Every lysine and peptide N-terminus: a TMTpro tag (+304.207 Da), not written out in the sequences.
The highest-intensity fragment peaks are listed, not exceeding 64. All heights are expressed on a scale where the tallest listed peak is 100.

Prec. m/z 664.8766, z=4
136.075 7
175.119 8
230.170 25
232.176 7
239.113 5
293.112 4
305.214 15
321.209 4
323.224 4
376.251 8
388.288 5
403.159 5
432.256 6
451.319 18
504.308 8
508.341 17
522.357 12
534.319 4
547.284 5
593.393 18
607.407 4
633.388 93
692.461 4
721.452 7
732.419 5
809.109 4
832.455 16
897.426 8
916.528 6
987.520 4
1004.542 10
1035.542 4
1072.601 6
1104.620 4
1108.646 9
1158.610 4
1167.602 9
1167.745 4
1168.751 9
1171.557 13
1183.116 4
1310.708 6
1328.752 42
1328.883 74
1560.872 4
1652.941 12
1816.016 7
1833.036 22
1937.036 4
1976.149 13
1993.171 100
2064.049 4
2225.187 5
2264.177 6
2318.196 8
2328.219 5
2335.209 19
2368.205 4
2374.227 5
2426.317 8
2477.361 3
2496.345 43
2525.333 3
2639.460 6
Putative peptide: QTENARPSGEKENVGK (good, 90%)
Modified residues: only the fixed ones | Theoretical neutral mass: 2655.4762 Da | Precursor mass error: +0.4 ppm | Bonds covered: 6 of 15 | Species: Mus musculus
Matched peaks: y1 at 451.319; y2 at 508.341; y3 at 607.407; y4 at 721.452; y10 at 1652.941; b2 at 534.319; b6 at 1004.542; y6-NH3++ at 633.388; b6-NH3 at 987.520; cleaved tag at 305.214

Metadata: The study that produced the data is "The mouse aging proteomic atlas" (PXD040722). The sample derives from Mus musculus. Sample details: strain: C57BL/6J; genotype: wild type; mixed in run: ages 6, 15, 24 and 30 months. The protein sample was treated with trypsin for digestion. Spectrometer: Orbitrap Fusion Lumos.